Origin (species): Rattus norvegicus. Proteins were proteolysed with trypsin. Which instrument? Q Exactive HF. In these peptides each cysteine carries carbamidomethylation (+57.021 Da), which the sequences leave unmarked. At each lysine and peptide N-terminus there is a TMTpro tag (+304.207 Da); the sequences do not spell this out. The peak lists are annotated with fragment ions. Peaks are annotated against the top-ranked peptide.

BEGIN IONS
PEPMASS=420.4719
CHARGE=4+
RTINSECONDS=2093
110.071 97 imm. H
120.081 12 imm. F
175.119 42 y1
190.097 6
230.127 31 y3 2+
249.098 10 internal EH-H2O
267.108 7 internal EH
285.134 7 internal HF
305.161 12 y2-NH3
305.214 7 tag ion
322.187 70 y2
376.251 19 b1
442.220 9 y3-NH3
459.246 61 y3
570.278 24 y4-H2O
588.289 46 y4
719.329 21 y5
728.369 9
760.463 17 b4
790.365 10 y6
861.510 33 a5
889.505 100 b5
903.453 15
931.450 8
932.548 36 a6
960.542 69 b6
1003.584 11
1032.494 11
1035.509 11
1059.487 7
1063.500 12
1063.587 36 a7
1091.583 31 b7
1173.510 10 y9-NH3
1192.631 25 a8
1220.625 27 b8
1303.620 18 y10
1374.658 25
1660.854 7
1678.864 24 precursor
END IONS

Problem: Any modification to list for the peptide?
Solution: No reportable modification.

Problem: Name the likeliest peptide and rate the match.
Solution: AIRDEAMEHFR
Estimated probability: 0.99

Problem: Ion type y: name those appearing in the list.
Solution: y1, y2, y3, y4, y5, y6 and y10.

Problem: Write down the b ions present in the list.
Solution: b1, b4, b5, b6, b7 and b8.